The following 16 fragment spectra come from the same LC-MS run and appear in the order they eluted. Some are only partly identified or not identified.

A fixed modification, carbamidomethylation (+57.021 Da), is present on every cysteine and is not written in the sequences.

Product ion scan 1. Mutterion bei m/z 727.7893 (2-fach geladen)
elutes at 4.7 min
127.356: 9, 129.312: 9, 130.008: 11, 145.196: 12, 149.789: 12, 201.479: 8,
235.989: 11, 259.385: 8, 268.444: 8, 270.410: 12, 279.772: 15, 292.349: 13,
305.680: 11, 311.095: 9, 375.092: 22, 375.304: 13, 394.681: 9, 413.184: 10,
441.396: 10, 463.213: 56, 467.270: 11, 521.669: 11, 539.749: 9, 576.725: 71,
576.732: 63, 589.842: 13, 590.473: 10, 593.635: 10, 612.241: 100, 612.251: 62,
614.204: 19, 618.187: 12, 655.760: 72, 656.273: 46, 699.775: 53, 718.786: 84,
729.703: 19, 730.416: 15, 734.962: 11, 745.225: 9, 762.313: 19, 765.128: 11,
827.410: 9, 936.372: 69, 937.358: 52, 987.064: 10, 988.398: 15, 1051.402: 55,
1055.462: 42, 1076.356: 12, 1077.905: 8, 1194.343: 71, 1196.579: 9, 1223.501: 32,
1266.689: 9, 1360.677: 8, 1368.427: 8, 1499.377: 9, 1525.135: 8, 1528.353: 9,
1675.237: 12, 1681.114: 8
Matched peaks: y5 at 762.31, y7 +SS at 936.37, y8 +D at 1051.40, y9^2+ +T at 576.73, y10 +A at 1223.50, y10^2+ at 612.24, y11^2+ +S at 655.76, precursor-18^2+ at 718.79
Top hit: GSSATDSSKY(ph)EDK
Estimated probability: 99%
Mods: phosphorylation on Y10
Precursor error: +2.1 ppm
Cleavages seen: 6 of 12
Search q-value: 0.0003
Protein: PWWP domain-containing protein 2A (PWWP2A, Q96N64)
Protein's organism: Homo sapiens
Residues the ladder does not order: G1-S2, K9-K13

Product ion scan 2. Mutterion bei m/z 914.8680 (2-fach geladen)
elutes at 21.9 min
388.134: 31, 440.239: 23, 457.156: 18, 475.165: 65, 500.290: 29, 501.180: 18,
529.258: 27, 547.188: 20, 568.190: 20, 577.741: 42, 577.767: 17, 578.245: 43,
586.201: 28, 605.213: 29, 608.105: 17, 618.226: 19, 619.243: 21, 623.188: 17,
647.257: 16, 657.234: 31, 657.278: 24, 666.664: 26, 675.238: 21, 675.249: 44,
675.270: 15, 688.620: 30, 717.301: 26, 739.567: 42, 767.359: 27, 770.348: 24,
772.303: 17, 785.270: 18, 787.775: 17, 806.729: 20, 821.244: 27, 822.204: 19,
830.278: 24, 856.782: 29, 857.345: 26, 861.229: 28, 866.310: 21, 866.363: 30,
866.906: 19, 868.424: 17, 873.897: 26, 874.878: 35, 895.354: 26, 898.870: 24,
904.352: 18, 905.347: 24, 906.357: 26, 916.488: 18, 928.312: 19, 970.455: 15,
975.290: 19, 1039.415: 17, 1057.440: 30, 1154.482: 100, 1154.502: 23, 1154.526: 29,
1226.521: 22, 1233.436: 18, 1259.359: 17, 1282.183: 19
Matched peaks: y3 +EY(ph)R at 547.19, y4 +A at 618.23, y5 +V at 717.30, y9 at 1057.44, y10 +P at 1154.48, y10^2+ at 577.74, b4 at 475.17, b6 +EA at 675.25, b7 +P at 772.30, y9-18 at 1039.42, b4-18 at 457.16, b5-18 at 586.20, b6-18 at 657.23, precursor-17^2+ at 906.36, int EEE at 388.13, y10^2+ M+1 at 578.25
Top hit: SEEEEAPPDGAVAEY(ph)R
Estimated probability: 90%
Mods: phosphorylation on Y15
Precursor error: +0.8 ppm
Cleavages seen: 6 of 15
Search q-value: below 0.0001
Protein: Spliceosome-associated protein CWC27 homolog (CWC27, Q6UX04)
Protein's organism: Homo sapiens
Residues the ladder does not order: S1-E4, E5-A6, P8-A11, E14-R16

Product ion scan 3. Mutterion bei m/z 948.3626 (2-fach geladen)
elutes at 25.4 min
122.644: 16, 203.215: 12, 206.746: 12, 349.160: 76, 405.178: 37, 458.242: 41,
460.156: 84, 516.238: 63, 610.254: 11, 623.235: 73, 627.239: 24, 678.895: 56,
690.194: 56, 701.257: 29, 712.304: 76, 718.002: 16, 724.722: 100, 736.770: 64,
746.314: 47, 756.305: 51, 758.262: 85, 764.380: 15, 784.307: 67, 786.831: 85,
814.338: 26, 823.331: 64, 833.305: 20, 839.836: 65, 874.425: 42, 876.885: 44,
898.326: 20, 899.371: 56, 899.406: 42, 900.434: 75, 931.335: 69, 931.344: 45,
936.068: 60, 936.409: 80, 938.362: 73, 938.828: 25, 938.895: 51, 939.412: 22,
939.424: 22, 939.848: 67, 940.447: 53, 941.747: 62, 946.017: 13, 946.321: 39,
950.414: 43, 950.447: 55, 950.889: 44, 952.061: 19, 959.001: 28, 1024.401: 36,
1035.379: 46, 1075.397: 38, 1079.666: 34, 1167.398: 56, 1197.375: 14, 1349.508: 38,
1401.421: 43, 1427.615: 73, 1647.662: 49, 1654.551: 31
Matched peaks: y6 at 746.31, y8 +YD at 1024.40, y13 at 1654.55, b8 at 1035.38, precursor-98^2+ at 899.37, precursor-17^2+ at 939.85
Top hit: IQNTGDY(ph)YDLY(ph)GGEK
Estimated probability: 85%
Mods: phosphorylation on Y7 and phosphorylation on Y11
Precursor error: +2.3 ppm
Cleavages seen: 4 of 14
Protein: Tyrosine-protein phosphatase non-receptor type 11 (PTPN11, Q06124)
Protein's organism: Homo sapiens
Residues the ladder does not order: I1-Q2, N3-Y7, L10-K15

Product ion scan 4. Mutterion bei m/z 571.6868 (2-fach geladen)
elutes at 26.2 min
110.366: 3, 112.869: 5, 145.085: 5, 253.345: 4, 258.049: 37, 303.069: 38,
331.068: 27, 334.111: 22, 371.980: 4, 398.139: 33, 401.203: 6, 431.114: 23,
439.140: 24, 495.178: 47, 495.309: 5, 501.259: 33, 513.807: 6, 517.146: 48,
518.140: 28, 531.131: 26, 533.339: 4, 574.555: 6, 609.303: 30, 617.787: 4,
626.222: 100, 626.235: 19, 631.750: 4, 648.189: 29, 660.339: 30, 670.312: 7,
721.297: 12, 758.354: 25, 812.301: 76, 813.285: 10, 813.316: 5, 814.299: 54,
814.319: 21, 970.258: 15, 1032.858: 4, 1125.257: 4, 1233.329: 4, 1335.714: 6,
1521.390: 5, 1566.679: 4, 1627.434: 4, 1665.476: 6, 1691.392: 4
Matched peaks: y3 +CCR at 495.18, y4 +M at 626.22, y5 +W at 812.30, b2 +SY(ph) at 331.07, b3 +W at 517.15, b4 +M at 648.19, y5-17^2+ at 398.14, a2 at 303.07
Top hit: SY(ph)WMCCR
Estimated probability: 90%
Mods: phosphorylation on Y2
Precursor error: +4.0 ppm
Cleavages seen: 3 of 6
Protein: F-box only protein 46 (FBXO46, Q6PJ61)
Protein's organism: Homo sapiens
Residues the ladder does not order: S1-Y2, C5-R7

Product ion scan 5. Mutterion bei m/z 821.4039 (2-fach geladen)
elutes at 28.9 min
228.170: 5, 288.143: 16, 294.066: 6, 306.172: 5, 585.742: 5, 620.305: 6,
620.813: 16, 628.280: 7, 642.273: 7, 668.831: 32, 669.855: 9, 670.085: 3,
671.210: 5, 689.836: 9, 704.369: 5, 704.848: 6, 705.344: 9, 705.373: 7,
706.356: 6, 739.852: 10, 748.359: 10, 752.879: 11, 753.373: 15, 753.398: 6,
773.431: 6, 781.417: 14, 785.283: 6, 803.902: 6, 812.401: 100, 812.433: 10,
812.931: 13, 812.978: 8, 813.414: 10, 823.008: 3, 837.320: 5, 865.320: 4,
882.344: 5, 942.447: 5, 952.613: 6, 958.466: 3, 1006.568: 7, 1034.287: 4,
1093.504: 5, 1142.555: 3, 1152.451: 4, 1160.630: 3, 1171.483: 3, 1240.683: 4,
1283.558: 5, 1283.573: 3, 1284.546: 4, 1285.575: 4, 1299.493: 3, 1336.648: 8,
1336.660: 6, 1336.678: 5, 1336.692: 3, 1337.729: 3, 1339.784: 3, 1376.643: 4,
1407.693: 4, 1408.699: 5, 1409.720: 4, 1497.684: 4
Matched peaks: y7 at 958.47, y9 +PS at 1142.56, y10^2+ +P at 620.31, y11 +P at 1336.66, y11^2+ at 668.83, y12 +A at 1407.69, y13^2+ +P at 752.88, b10^2+ at 585.74, b11 +I at 1283.56, b11^2+ at 642.27, b13^2+ +LV at 748.36, y2-18 at 228.17, b3-18 at 288.14, b10-18 at 1152.45, b13-17^2+ at 739.85, precursor-18^2+ at 812.40, int PSNY(ph)E at 671.21, y12 M+1 at 1408.70
Top hit: HPAPPPSNY(ph)EILVK
Estimated probability: 99%
Mods: phosphorylation on Y9
Precursor error: -1.9 ppm
Cleavages seen: 9 of 13
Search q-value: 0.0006
Protein: Exosome complex exonuclease RRP44 (DIS3, Q9Y2L1)
Protein's organism: Homo sapiens
Residues the ladder does not order: P6-S7, N8-E10, L12-V13

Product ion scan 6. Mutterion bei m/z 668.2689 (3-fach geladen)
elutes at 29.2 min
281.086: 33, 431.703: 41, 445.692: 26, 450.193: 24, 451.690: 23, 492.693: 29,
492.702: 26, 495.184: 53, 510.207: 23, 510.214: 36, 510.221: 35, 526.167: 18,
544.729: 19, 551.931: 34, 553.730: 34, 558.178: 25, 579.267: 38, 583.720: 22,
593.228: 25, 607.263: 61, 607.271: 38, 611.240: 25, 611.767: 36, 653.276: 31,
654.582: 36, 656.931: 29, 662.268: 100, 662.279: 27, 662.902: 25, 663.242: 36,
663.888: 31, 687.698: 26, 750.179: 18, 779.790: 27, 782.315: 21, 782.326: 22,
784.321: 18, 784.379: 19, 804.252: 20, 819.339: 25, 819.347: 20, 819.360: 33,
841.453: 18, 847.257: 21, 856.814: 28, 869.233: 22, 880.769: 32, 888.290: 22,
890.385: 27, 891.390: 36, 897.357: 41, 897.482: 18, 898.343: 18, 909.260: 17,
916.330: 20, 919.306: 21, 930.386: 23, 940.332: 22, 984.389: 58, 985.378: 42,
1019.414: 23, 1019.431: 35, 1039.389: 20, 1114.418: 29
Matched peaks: y5 at 653.28, y6 +E at 782.33, y7 +D at 897.36, y8 +S at 984.39, y8^2+ at 492.69, b4 at 607.26, b6 +PD at 819.35, b7 +A at 890.39, b7^2+ at 445.69, b8 +E at 1019.43, b8^2+ at 510.21, b9^2+ +S at 553.73, b10^2+ +D at 611.24, y10-18^2+ at 583.72, b9-18^2+ at 544.73, a4 at 579.27, precursor-18^3+ at 662.27
Top hit: IY(ph)HLPDAESDEDEDFK
Estimated probability: 90%
Mods: phosphorylation on Y2
Precursor error: -1.6 ppm
Cleavages seen: 7 of 15
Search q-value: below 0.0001
Protein: Septin-2 (SEPTIN2, Q15019)
Protein's organism: Homo sapiens
Residues the ladder does not order: I1-L4, P5-D6, D12-K16

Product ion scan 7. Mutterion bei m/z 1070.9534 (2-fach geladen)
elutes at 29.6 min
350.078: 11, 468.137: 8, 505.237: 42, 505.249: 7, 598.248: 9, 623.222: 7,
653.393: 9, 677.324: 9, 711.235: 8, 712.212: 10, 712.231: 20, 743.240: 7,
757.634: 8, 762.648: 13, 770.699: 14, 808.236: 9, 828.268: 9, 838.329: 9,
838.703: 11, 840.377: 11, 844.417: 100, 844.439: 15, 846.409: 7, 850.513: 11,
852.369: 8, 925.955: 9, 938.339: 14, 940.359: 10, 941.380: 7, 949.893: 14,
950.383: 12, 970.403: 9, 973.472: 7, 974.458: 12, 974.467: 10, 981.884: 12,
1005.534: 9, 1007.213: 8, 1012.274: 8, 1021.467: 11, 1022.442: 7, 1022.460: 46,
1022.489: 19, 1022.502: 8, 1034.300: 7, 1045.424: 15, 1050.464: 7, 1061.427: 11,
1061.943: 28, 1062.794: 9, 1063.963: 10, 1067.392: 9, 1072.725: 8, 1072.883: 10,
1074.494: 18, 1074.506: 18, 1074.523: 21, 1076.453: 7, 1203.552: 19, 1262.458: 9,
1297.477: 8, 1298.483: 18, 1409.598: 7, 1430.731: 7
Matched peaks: y4 at 505.24, y7 +PLE at 844.42, y8 +E at 973.47, y9 +T at 1074.51, y10 +E at 1203.55, y16^2+ at 949.89, b6 at 711.24, b8 +NL at 938.34, b9 +E at 1067.39, b11 +TE at 1297.48, y16-17^2+ at 941.38, b7-17 at 808.24, b8-98 at 840.38, precursor-18^2+ at 1061.94
Top hit: IEDS(ph)GENLETEPLESQDR
Estimated probability: 90%
Mods: phosphorylation on S4
Precursor error: +3.6 ppm
Cleavages seen: 7 of 17
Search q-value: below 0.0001
Protein: Ribonuclease P protein subunit p38 (RPP38, P78345)
Protein's organism: Homo sapiens
Residues the ladder does not order: I1-E2, D3-E6, N7-L8, P12-E14, S15-R18

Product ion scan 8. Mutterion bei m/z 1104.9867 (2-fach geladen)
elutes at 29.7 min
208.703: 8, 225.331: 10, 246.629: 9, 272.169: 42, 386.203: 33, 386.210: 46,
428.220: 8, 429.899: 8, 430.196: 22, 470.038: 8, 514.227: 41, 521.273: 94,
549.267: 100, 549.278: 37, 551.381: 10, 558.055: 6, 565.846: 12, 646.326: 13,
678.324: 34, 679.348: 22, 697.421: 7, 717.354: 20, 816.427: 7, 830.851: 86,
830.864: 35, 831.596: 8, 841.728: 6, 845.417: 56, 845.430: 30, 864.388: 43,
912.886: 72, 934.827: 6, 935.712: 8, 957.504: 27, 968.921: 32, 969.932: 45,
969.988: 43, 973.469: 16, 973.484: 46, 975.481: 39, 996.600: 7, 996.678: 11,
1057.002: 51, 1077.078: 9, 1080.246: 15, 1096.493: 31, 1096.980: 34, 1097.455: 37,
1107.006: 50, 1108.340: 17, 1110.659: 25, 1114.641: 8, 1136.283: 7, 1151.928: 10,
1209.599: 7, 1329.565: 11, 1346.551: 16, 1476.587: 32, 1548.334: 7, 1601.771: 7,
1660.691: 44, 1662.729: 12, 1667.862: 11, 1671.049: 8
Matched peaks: y2 +PR at 272.17, y5 +YQD at 678.32, y13 at 1660.69, y13^2+ at 830.85, y15^2+ +LY at 968.92, b4 at 386.20, b5 +Y at 549.27, b6 +P at 646.33, b7 +A at 717.35, b8 +Q at 845.42, b9 +Q at 973.47, y10-18 at 1346.55, a5 at 521.27
Top hit: GSQLYPAQQTDVY(ph)YQDPR
Estimated probability: 85%
Competing matches: GSQLYPAQQT(ph)DVYYQDPR, probability 10%
Mods: phosphorylation on Y13
Precursor error: +2.9 ppm
Cleavages seen: 9 of 17
Protein: Roquin-1 (RC3H1, Q5TC82)
Protein's organism: Homo sapiens
Residues the ladder does not order: G1-Q3, T10-Y13, Y14-D16, P17-R18

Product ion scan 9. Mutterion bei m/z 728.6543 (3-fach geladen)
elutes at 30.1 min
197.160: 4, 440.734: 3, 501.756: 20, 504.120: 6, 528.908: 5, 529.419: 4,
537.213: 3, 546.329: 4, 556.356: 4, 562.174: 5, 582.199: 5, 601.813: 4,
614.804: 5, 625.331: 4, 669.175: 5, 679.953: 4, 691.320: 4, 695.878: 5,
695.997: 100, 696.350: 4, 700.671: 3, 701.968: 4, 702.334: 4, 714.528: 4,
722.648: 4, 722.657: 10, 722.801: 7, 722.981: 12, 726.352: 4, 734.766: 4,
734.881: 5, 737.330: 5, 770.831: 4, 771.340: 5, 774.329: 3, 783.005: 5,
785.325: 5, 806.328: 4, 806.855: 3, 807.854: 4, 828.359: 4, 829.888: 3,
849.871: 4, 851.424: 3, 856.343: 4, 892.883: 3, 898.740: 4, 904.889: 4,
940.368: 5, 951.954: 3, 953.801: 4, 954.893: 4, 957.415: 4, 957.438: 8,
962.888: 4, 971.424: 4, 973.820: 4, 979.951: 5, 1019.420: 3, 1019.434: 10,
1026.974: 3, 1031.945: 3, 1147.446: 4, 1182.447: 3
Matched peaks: y5 at 546.33, y9 at 1182.45, y13^2+ at 828.36, y14^2+ +E at 892.88, y15^2+ +E at 957.42, b8^2+ at 501.76, b10^2+ +PE at 614.80, b15^2+ at 962.89, b16^2+ +L at 1019.43, b12-98^2+ at 770.83, b14-98^2+ at 849.87, precursor-98^3+ at 696.00, precursor-18^3+ at 722.65, precursor-17^3+ at 722.98
Top hit: NREELGFRPEY(ph)S(ph)ASQLK
Estimated probability: 90%
Competing matches: NREELGFRPEY(ph)SAS(ph)QLK, probability 5%
Mods: phosphorylation on Y11 and phosphorylation on S12
Precursor error: -1.8 ppm
Cleavages seen: 8 of 16
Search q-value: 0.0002
Protein: Poly [ADP-ribose] polymerase 1 (PARP1, P09874)
Protein's organism: Homo sapiens
Residues the ladder does not order: N1-R2, L5-R8, P9-E10, Y11-S12, A13-Q15

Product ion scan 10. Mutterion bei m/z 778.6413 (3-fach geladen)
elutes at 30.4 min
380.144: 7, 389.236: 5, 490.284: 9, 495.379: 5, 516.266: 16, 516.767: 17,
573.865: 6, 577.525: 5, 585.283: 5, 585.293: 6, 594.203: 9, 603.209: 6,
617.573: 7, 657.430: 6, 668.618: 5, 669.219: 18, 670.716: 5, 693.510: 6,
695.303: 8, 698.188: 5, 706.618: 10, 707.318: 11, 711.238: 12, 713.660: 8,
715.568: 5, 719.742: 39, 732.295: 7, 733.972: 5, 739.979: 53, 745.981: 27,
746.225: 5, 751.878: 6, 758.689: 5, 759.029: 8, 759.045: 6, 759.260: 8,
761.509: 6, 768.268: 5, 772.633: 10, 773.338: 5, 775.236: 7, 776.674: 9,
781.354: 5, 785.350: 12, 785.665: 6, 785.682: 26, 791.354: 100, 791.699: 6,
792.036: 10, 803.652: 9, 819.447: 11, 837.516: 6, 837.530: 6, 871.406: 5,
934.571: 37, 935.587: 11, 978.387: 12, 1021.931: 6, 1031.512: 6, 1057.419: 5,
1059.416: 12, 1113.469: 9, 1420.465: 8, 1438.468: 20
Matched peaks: y3 +ELK at 389.24, y4 +T at 490.28, y7 +SEI at 819.45, y9 +PD at 1031.51, y9^2+ at 516.27, y18^2+ at 1059.42, y18^3+ at 706.62, b3 +DTY at 380.14, b11-98^2+ at 603.21, precursor-98^3+ at 745.98, precursor-18^3+ at 772.63, y9^2+ M+1 at 516.77
Top hit: DTYSDRSGS(ph)SS(ph)PDSEITELK
Estimated probability: 15%
Competing matches: DTYSDRSGSS(ph)S(ph)PDSEITELK, probability 10%; DTYSDRS(ph)GSSS(ph)PDSEITELK, probability 10%; DTYSDRSGS(ph)S(ph)SPDSEITELK, probability 5%

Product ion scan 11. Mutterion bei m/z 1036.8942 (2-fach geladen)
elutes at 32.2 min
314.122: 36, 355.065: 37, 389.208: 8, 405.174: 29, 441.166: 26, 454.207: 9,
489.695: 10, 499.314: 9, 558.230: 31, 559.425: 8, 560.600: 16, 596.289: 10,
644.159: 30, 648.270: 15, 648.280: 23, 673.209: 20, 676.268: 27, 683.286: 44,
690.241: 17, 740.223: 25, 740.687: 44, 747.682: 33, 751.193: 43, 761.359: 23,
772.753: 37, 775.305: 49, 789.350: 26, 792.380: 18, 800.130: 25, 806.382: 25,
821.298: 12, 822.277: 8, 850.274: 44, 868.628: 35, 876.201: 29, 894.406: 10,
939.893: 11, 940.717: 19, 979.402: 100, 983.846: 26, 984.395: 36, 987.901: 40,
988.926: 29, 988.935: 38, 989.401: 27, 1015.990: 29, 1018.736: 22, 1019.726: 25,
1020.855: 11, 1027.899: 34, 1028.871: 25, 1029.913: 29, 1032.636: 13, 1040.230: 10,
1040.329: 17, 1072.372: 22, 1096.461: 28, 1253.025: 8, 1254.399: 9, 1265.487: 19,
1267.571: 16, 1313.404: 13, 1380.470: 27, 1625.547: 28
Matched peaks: y6 at 690.24, y7 +C at 850.27, y11 at 1380.47, b7 at 806.38, y6-17 at 673.21, y8-98^2+ at 441.17, b6-17 at 676.27, b7-17 at 789.35, precursor-98^2+ at 987.90, precursor-18^2+ at 1027.90
Top hit: QTGYGWICQECDSS(ph)SSK
Estimated probability: 25%
Competing matches: QTGYGWICQECDSSSS(ph)K, probability 20%; QTGYGWICQECDSSS(ph)SK, probability 20%; QTGYGWICQECDS(ph)SSSK, probability 20%
Protein: PHD finger protein 14 (PHF14, O94880)
Protein's organism: Homo sapiens

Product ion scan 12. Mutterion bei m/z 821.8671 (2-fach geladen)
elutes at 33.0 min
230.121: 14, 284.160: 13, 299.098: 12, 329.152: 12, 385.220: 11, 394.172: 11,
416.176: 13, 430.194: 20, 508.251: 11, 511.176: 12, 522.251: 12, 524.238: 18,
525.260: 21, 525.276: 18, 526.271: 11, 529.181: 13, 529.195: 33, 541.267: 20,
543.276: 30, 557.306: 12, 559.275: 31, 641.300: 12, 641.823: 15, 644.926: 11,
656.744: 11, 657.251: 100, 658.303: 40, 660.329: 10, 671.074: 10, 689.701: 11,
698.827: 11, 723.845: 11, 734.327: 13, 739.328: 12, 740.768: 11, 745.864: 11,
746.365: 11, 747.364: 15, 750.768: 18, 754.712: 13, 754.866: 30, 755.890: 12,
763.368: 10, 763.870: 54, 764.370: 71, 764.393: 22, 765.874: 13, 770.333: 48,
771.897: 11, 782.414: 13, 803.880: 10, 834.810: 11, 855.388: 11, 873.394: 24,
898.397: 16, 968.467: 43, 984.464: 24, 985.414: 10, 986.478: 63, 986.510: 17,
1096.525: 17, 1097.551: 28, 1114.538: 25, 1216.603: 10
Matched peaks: y2 +S(ph)I at 299.10, y4 +ET at 529.20, y5 +Q at 657.25, y6 +I at 770.33, y7 +Q at 898.40, y8 +S at 985.41, b4 at 430.19, b5 +L at 543.28, b6 +D at 658.30, b8 +SQ at 873.39, b9 +I at 986.48, b10 +Q at 1114.54, y4-18 at 511.18, y5-98 at 559.28, y11-98 at 1216.60, b5-18 at 525.26, b8-18 at 855.39, b9-18 at 968.47, b10-18 at 1096.53
Top hit: EAQTLDSQIQETS(ph)I
Estimated probability: 85%
Competing matches: EAQTLDSQIQET(ph)SI, probability 10%
Mods: phosphorylation on S13
Precursor error: +3.8 ppm
Cleavages seen: 8 of 13
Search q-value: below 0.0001
Protein: Microtubule-associated protein 4 (MAP4, P27816)
Protein's organism: Homo sapiens
Residues the ladder does not order: E1-T4, E11-T12, S13-I14

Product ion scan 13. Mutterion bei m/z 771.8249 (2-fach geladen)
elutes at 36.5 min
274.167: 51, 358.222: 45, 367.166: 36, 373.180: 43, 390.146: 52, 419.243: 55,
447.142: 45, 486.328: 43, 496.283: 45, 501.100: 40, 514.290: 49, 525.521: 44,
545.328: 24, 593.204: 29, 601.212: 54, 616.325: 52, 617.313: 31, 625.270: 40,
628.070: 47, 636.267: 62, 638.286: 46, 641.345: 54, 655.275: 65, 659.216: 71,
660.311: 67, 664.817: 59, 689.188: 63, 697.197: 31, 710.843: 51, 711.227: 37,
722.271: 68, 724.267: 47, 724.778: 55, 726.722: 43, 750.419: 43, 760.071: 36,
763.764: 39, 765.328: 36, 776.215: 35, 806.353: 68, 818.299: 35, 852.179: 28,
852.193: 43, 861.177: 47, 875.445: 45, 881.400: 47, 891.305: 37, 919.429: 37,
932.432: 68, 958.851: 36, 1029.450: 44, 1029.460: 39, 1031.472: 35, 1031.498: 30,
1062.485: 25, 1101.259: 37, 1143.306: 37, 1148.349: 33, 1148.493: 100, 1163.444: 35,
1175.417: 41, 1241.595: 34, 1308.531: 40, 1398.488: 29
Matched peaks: y2 +Y(ph)K at 390.15, y7 at 932.43, y9 +SE at 1148.49, y10 +C at 1308.53, b5-18 at 593.20
Top hit: SFCSEGCVLLY(ph)K
Estimated probability: 90%
Mods: phosphorylation on Y11
Precursor error: +3.7 ppm
Cleavages seen: 4 of 11
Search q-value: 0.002
Protein: Zinc finger MYM-type protein 3 (ZMYM3, Q14202)
Protein's organism: Homo sapiens
Residues the ladder does not order: S1-F2, S4-E5, G6-L10, Y11-K12

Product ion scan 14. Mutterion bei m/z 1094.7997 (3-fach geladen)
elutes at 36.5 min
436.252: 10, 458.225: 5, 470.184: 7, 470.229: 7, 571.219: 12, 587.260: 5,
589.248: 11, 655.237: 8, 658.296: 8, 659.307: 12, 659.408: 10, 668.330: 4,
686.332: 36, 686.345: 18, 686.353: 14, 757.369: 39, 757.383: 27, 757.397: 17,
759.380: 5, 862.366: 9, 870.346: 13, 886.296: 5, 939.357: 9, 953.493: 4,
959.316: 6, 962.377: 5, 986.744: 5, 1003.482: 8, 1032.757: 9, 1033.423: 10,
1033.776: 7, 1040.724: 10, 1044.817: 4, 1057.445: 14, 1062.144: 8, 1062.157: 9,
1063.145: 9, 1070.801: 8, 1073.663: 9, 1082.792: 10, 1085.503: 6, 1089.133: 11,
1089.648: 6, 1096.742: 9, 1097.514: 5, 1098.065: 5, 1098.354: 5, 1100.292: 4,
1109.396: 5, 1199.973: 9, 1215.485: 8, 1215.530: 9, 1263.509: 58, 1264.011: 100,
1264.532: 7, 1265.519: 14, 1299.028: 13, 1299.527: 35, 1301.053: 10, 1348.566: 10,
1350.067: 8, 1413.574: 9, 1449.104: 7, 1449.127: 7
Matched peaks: y5 at 655.24, y7 +CA at 886.30, y17^2+ at 1033.42, y21^2+ at 1263.51, y22^2+ +A at 1299.03, y23^2+ +V at 1348.57, y27^3+ at 1032.76, b5 at 458.23, b6 +E at 587.26, b7 +V at 686.33, b8 +A at 757.37, b10 +PV at 953.49, y4-18 at 470.23, b7-18 at 668.33, precursor-98^3+ at 1062.14, precursor-17^3+ at 1089.13, y21^2+ M+1 at 1264.01, y22^2+ M+1 at 1299.53
Top hit: VSAEAEVAPVS(ph)PEVTQEVVEEHCAS(ph)PEDK
Estimated probability: 80%
Competing matches: VSAEAEVAPVSPEVT(ph)QEVVEEHCAS(ph)PEDK, probability 10%
Protein: Microtubule-associated protein 1B (MAP1B, P46821)
Protein's organism: Homo sapiens

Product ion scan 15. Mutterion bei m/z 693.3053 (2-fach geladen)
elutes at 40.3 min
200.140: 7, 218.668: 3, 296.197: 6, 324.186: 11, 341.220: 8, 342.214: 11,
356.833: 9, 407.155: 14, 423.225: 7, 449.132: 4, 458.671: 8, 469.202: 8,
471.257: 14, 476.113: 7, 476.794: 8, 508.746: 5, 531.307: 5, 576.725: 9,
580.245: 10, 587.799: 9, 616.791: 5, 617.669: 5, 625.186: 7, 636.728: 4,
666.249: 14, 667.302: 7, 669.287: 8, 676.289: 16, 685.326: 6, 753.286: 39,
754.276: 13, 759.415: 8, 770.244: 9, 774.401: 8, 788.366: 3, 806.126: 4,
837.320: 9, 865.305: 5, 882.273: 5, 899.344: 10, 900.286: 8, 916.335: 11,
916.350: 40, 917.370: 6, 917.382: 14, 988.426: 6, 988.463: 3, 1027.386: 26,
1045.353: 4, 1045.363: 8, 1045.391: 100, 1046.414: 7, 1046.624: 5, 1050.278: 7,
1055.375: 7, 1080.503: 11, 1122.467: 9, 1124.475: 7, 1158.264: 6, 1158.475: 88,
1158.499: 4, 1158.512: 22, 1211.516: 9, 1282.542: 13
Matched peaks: y3 +FEK at 423.23, y4 +Y(ph) at 666.25, y5 +S at 753.29, y6 +Y at 916.35, y7 +E at 1045.39, y8 +L at 1158.48, b3 +NLL at 341.22, y7-18 at 1027.39, a2 at 200.14
Top hit: NLLEYSY(ph)FEK
Estimated probability: 99%
Mods: phosphorylation on Y7
Precursor error: +0.6 ppm
Cleavages seen: 6 of 9
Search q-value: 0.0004
Protein: Zinc finger protein 738 (ZNF738, Q8NE65)
Protein's organism: Homo sapiens
Residues the ladder does not order: N1-L2, F8-K10

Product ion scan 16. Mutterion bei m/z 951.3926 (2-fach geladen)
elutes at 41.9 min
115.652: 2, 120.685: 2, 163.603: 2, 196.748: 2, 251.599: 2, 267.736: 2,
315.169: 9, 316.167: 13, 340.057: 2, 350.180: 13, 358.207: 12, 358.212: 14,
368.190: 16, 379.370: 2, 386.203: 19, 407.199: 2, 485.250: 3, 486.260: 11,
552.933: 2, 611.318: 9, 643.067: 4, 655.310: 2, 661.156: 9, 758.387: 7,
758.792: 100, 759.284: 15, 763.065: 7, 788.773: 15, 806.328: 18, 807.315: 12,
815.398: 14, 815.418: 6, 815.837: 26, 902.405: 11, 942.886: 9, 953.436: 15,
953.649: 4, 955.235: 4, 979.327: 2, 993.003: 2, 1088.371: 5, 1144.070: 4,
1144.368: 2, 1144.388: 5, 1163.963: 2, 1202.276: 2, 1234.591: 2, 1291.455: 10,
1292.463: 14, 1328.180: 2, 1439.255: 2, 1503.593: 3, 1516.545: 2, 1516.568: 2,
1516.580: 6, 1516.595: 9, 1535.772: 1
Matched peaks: y3 +FYR at 485.25, y8 at 1144.39, y9 +F at 1291.46, y11 +PQ at 1516.58, y11^2+ at 758.79, b5 at 386.20, b7 +PQ at 611.32, b8 +F at 758.39, b9 +G at 815.40, y12-18^2+ at 806.33, b5-18 at 368.19, a5 at 358.21, precursor-98^2+ at 902.41, precursor-17^2+ at 942.89, y9 M+1 at 1292.46
Top hit: ASGGLPQFGDEY(ph)DFYR
Estimated probability: 85%
Mods: phosphorylation on Y12
Precursor error: +2.0 ppm
Cleavages seen: 5 of 15
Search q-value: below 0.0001
Protein: Exosome complex component 10 (EXOSC10, Q01780)
Protein's organism: Homo sapiens
Residues the ladder does not order: A1-L5, P6-Q7, D10-D13, F14-R16

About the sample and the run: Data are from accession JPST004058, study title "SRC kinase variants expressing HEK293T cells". Species: Homo sapiens. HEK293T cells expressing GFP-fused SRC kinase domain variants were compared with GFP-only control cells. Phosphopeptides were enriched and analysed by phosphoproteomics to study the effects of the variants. Sample details: strain: HEK293T; material: cell lysate; extract: TiO2 phosphopeptide enrichment. Protein cleavage by trypsin.